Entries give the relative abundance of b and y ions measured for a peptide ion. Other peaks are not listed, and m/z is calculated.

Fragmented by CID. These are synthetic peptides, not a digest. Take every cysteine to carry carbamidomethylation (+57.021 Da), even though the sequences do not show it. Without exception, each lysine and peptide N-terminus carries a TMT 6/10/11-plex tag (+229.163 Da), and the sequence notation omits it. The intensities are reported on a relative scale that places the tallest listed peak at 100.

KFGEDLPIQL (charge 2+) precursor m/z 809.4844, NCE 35
260.160 3 y2
470.297 20 y4
518.297 80 b5++
574.839 38 b6++
583.381 24 y5
587.428 5 b1
623.366 29 b7++
679.908 77 b8++
698.408 2 y6
734.497 9 b2
743.937 100 b9++
791.518 9 b3
920.561 7 b4
1031.541 2 y9
1035.588 59 b5
1148.672 75 b6
1358.808 18 b8

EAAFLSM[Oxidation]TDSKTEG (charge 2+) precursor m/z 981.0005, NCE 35
359.213 13 b1
430.250 19 b2
501.287 33 b3
648.355 50 b4
657.326 1 y10++
663.387 7 y4
750.419 100 y5
761.440 51 b5
828.439 14 b11++
848.472 24 b6
865.446 14 y6
878.963 16 b12++
943.484 14 b13++
966.494 8 y7
995.507 4 b7
1096.555 4 b8
1113.530 7 y8
1200.562 27 y9
1211.582 41 b9
1298.614 3 b10
1313.646 15 y10
1460.714 11 y11
1531.751 6 y12
1602.788 7 y13

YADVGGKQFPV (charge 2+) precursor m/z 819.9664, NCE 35
393.234 4 b1
464.271 3 b2
575.337 6 b7++
579.298 36 b3
588.335 3 y9++
639.366 21 b8++
678.366 5 b4
712.901 100 b9++
735.387 3 b5
761.427 9 b10++
792.409 1 b6
847.524 3 y5
904.545 2 y6
961.567 9 y7
1060.635 24 y8
1149.667 1 b7
1175.662 4 y9
1246.699 5 y10
1277.725 1 b8
1424.794 2 b9

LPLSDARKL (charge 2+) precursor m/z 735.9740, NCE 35
343.254 43 b1
358.753 5 y4++
440.307 2 b2
489.360 6 y2
491.798 1 b7++
553.391 3 b3
564.851 22 y8++
640.423 7 b4
645.461 2 y3
670.427 7 b8++
716.498 100 y4
755.450 75 b5
826.487 1 b6
831.525 3 y5
918.557 4 y6
982.588 4 b7
1031.641 2 y7
1128.694 98 y8

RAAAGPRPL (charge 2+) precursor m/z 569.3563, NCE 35
229.155 4 y2
377.232 2 b6++
386.271 10 b1
455.283 100 b7++
457.308 3 b2
482.309 11 y4
503.809 23 b8++
528.346 3 b3
539.330 22 y5
599.383 2 b4
610.367 3 y6
656.404 3 b5
681.404 4 y7
752.441 24 y8
753.457 8 b6
909.558 2 b7

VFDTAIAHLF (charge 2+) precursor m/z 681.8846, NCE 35
279.170 2 y2
329.239 2 b1
386.721 1 y7++
416.229 6 y3
476.307 4 b2
487.266 5 y4
517.769 16 y9++
542.803 76 b8++
591.334 21 b3
599.345 100 b9++
600.350 44 y5
671.388 2 y6
692.382 3 b4
763.419 7 b5
772.435 8 y7
876.503 13 b6
887.462 2 y8
947.540 36 b7
1034.531 3 y9
1084.599 5 b8
1197.683 1 b9

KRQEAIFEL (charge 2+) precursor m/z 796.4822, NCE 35
500.819 19 b4++
536.337 11 b5++
587.428 3 b1
592.334 20 y5
666.414 37 b7++
730.935 100 b8++
743.529 3 b2
1000.630 2 b4
1005.536 3 y8
1071.667 1 b5
1184.752 4 b6
1331.820 1 b7

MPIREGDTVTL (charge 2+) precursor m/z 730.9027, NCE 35
233.150 2 y2
361.211 19 b1
428.749 3 b5++
457.260 1 b6++
458.263 2 b2
514.773 100 b7++
548.293 2 y5
550.801 1 y10++
565.297 12 b8++
571.348 6 b3
614.831 23 b9++
665.355 42 b10++
890.458 2 y8
1028.540 3 b7
1100.595 45 y10
1129.587 2 b8
1228.656 6 b9

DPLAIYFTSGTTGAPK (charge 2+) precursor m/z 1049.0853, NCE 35
345.197 27 b1
376.276 11 y1
442.250 3 b2
473.328 100 y2
474.272 20 y8++
544.366 7 y3
555.334 21 b3
598.330 9 y10++
601.387 16 y4
626.371 68 b4
702.435 18 y5
739.455 70 b5
803.482 11 y6
860.504 23 y7
876.990 1 y15++
902.518 51 b6
947.536 29 y8
1150.635 17 b8
1195.652 39 y10
1237.667 9 b9
1294.688 6 b10
1358.715 67 y11
1395.736 8 b11
1471.799 23 y12
1496.783 6 b12
1542.837 12 y13
1553.805 12 b13
1624.842 41 b14
1655.921 2 y14
1721.895 1 b15
1752.973 30 y15

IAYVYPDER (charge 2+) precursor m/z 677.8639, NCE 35
304.162 61 y2
343.254 7 b1
414.291 7 b2
516.241 2 y4
577.355 21 b3
778.373 4 y6
839.486 22 b5
941.436 7 y7
1012.473 14 y8
1051.566 100 b7
1180.609 5 b8

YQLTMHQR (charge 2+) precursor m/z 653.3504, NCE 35
286.142 12 y4++
303.178 12 y2
336.666 4 y5++
393.234 35 b1
440.236 19 y3
457.237 19 y7++
502.265 35 b6++
521.292 54 b2
566.295 100 b7++
571.277 42 y4
634.376 42 b3
672.325 54 y5
735.424 46 b4
785.409 50 y6
866.464 58 b5
913.467 69 y7
1003.523 46 b6
1131.582 77 b7

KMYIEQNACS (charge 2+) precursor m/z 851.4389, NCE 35
266.081 2 y2
451.161 1 y4
562.333 21 b5++
579.219 1 y5
587.428 11 b1
626.362 30 b6++
683.384 100 b7++
708.262 1 y6
718.469 77 b2
798.918 100 b9++
821.346 3 y7
881.532 12 b3
984.409 1 y8
994.616 21 b4
1115.450 1 y9
1123.659 18 b5
1251.717 10 b6
1365.760 6 b7
1436.797 10 b8